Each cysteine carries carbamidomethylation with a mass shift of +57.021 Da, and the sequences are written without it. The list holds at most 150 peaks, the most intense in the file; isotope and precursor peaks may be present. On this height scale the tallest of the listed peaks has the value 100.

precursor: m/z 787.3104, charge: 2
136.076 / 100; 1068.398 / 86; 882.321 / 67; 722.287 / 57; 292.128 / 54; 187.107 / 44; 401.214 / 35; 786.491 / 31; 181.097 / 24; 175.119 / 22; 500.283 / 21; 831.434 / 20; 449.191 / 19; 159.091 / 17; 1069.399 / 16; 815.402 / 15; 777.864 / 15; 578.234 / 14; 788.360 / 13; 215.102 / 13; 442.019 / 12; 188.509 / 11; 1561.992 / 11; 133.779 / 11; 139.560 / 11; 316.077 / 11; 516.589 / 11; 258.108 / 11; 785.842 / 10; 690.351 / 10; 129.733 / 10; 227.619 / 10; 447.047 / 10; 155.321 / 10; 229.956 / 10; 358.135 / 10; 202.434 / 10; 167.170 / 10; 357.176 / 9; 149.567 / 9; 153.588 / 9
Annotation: Imm-Y (136.076), Imm-W (159.091), y1 (175.119), a2 (187.107), b2 (215.102), int YQ (292.128), y3 (449.191), y4 (578.234), y6 (722.287), y7 (882.321), y8 (1068.398), y8 iso1 (1069.399)
Putative IDs:
1. DVYQWCGSECNR - 0.99
Formula: C64H92N20O23S2 | Mass error: -1.5 ppm | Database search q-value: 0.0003 | From protein: Scinderin like b (scinlb, A0A671XT38) | Protein positions: 220-231 | Observed mass: 1572.606 Da | Order not shown by the fragments: D1-V2, Y3-Q4, G7-S8, C10-N11

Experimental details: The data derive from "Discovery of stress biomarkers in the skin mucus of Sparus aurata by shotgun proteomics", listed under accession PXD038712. Source species: Sparus aurata. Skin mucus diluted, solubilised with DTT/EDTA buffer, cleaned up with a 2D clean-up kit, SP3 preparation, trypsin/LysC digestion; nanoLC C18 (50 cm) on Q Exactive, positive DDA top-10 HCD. The sample: material: skin mucus; treatment: hypoxia. Enzyme used for proteolysis: trypsin. Data were collected on Q Exactive.